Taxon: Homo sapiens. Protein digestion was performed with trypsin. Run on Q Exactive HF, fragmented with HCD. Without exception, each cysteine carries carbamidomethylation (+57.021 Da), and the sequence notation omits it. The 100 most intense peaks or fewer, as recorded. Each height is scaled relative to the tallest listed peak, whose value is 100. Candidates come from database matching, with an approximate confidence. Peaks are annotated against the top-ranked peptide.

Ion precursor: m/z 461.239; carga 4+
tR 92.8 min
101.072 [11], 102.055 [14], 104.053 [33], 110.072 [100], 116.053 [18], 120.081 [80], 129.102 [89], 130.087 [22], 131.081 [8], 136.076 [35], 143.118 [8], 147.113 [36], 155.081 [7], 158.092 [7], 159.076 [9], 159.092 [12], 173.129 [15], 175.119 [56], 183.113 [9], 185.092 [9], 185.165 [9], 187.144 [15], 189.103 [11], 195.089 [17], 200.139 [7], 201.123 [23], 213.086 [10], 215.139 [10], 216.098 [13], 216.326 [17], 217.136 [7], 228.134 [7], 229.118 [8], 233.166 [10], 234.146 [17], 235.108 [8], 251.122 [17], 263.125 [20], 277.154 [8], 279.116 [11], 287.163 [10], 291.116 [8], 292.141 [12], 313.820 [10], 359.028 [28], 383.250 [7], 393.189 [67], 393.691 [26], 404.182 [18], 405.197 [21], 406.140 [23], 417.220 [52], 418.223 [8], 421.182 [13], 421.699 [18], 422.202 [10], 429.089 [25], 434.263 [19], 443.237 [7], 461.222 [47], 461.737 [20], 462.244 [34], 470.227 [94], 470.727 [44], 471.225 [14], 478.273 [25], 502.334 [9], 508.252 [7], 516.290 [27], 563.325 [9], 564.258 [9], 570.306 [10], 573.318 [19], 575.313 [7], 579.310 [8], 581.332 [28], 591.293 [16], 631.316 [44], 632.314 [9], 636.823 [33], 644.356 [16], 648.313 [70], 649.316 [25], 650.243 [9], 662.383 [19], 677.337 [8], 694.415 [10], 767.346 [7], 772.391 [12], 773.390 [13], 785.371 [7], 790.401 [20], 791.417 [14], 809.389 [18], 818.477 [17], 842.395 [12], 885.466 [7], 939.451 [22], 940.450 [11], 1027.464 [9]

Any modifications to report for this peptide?
None.

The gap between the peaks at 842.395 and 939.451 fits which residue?
The match is proline (P): gap 97.056, residue mass 97.053.

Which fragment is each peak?
175.12: y(1)+ +R
421.18: y(3)+ +MD
591.29: y(5)+ +GI
648.31: y(6)+ +G
785.37: y(7)+ +H
393.19: y(7)++
842.40: y(8)+ +G
421.70: y(8)++
939.45: y(9)+ +P
470.23: y(9)++
313.82: y(9)+++
575.31: b(5)+
790.40: b(7)+ +NT
158.09: y(1)-NH3+
772.39: b(7)-H2O+
773.39: b(7)-NH3+
443.24: b(8)-H2O++
228.13: internal GGI
292.14: internal PGH
104.05: imm. M
110.07: imm. H
120.08: imm. F
393.69: y(7)++ iso1
422.20: y(8)++ iso1
470.73: y(9)++ iso1
471.23: y(9)++ iso2
649.32: y(6)+ iso1
940.45: y(9)+ iso1

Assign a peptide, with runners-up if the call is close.
IKDFANTIPGHGGIMDR
P(correct): 0.99
Next best: none

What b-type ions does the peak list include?
b5 and b7.

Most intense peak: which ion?
The identity of the m/z 110.072 peak is imm. H: the immonium ion of histidine.

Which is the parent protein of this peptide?
Phosphatidate cytidylyltransferase 1 (CDS1, Q92903), residues 383 to 399; it is shared, with other genes numbering 1.

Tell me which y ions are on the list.
y1, y3, y5, y6, y7, y8 and y9.